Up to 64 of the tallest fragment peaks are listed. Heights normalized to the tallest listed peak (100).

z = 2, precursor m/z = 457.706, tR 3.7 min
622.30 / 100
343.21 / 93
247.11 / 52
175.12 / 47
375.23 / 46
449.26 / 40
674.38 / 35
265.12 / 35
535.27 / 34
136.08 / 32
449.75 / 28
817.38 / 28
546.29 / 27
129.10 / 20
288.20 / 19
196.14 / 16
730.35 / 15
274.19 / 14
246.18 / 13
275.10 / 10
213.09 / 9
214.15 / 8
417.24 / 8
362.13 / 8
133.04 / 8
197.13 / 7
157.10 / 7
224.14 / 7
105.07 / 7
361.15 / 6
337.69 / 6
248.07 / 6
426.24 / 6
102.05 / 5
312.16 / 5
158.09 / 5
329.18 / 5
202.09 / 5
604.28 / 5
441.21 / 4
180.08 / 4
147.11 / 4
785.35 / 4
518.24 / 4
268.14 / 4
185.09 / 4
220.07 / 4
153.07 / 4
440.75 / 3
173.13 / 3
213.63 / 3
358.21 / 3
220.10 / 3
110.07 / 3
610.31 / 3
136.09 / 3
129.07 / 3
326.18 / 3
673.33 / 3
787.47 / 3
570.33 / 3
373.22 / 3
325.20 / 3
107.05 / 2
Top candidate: EYSC[+57.0215]TVR
Confidence in the match: 0.99
Modifications: carbamidomethylation on C4; Molecular formula: C37H59N11O14S; Calculated monoisotopic mass: 913.3964 Da; Bond coverage: 6 of 6; Measured neutral mass: 913.397 Da; Residues whose order the peaks leave open: none
Labelled peaks: 622.30 = y5; 175.12 = y1; 375.23 = y3; 265.12 = a2; 535.27 = y4; 136.08 = imm. Y; 274.19 = y2; 275.10 = b2-H2O; 362.13 = b3-H2O; 133.04 = imm. C(cam); 361.15 = internal C[+57.0215]TV; 102.05 = a1; 158.09 = y1-NH3; 604.28 = y5-H2O; 785.35 = y6; 518.24 = y4-NH3; 268.14 = y4++; 358.21 = y3-NH3

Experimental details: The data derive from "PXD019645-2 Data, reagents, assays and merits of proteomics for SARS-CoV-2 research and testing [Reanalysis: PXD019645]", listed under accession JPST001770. enzyme=trypsin. Instrument for these spectra: Orbitrap Fusion Lumos.